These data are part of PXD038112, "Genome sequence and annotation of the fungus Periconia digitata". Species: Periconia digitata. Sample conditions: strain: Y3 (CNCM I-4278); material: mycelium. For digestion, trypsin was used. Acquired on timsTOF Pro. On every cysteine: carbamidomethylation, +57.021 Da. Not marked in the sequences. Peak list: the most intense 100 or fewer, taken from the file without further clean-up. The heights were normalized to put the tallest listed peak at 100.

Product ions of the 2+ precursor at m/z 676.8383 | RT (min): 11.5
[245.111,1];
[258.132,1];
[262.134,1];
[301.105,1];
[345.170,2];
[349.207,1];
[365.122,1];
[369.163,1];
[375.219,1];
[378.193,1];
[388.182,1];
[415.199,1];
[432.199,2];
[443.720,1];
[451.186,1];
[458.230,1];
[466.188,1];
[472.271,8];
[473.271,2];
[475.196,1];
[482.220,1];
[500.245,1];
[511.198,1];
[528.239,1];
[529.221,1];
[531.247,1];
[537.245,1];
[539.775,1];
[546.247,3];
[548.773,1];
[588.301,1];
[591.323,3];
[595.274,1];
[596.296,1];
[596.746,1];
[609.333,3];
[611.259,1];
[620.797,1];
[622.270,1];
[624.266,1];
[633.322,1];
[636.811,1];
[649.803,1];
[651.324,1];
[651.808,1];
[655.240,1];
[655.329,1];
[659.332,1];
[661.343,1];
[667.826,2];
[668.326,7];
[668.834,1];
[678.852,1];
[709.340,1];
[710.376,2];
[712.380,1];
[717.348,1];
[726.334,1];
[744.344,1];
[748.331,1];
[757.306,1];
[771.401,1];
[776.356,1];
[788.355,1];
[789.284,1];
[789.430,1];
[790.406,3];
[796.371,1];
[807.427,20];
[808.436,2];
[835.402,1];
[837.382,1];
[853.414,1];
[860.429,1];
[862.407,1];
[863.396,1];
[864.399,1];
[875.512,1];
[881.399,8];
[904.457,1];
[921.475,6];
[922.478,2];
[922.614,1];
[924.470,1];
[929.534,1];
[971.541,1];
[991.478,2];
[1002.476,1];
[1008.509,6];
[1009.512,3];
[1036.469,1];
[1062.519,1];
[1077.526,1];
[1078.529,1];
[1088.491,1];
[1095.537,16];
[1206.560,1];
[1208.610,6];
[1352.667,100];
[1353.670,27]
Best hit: SGLSSNPTHPLDK 0.99
Mods: none; Calculated mass: 1351.6732 Da; Precursor error: -8.2 ppm; Intensity explained: 88%; Bond coverage: 12 of 12; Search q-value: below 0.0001; Species: Periconia digitata; Residues whose order the peaks leave open: none
Ion assignments: y(2)-NH3 (245.11), y(2) (262.13), b(4) (345.17), y(3) (375.22), b(9)-H2O^2 (432.20), y(4) (472.27), y(4) M+1 (473.27), b(6)-H2O (528.24), b(6)-NH3 (529.22), b(6) (546.25), y(5)-H2O (591.32), b(12)-NH3^2 (595.27), y(11)-NH3^2 (596.30), y(5) (609.33), y(12)^2 (633.32), prec-H2O^2 (667.83), prec-NH3^2 (668.33), prec-NH3^2 M+1 (668.83), y(6) (710.38), b(8)-H2O (726.33), b(8) (744.34), y(7)-H2O (789.43), y(7)-NH3 (790.41), y(7) (807.43), y(7) M+1 (808.44), b(9)-H2O (863.40), b(9)-H2O M+1 (864.40), b(9) (881.40), y(8)-NH3 (904.46), y(8) (921.48), y(8) M+1 (922.48), y(9)-NH3 (991.48), y(9) (1008.51), y(9) M+1 (1009.51), y(10)-H2O (1077.53), y(10)-H2O M+1 (1078.53), y(10) (1095.54), b(12) (1206.56), y(11) (1208.61), prec (1352.67), prec M+1 (1353.67)